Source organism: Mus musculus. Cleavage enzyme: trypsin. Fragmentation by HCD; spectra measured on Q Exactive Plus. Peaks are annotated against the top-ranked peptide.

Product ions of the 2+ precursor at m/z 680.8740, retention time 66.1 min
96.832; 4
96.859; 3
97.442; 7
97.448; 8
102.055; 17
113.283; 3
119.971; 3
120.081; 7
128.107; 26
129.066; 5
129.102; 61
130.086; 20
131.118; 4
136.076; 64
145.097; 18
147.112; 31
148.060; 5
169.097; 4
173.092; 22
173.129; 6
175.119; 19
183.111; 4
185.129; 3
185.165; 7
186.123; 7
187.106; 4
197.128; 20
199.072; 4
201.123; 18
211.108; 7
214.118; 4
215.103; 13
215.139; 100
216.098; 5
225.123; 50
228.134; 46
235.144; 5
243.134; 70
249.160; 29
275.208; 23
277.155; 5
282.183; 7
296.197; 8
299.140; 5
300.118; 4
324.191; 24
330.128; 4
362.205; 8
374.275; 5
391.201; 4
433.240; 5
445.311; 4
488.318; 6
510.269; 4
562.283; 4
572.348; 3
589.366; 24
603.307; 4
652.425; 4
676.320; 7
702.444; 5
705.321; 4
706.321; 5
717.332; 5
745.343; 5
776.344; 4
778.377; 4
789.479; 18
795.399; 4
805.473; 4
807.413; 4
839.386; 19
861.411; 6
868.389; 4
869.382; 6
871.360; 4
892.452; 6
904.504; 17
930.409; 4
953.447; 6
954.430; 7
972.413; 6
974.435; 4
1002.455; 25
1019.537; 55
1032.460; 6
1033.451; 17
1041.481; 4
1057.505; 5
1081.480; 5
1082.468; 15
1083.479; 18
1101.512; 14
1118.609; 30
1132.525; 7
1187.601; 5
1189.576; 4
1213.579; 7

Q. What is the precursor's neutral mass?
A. In daltons, 1359.733, from (m/z − 1.00728) × 2.

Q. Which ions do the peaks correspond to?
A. 102.06 -> a1 | 129.10 -> y1-H2O | 130.09 -> y1-NH3 | 147.11 -> y1 | 215.14 -> a2 | 225.12 -> b2-H2O | 243.13 -> b2 | 275.21 -> y2 | 324.19 -> b3-H2O | 330.13 -> internal VDD | 374.28 -> y3 | 488.32 -> y4 | 510.27 -> y9²⁺ | 589.37 -> y5 | 702.44 -> y6 | 789.48 -> y7 | 904.50 -> y8 | 1019.54 -> y9 | 1118.61 -> y10

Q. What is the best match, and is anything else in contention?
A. ELVDDSITNVKK
Estimated confidence: probable

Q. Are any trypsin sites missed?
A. 1 in total, after K11.

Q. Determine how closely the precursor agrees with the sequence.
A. Error +6.5 ppm vs. calculated m/z 680.8696.

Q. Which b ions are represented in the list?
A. b2.

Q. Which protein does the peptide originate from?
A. Protein-L-isoaspartate(D-aspartate) O-methyltransferase (Pcmt1, P23506), residues 114 to 125.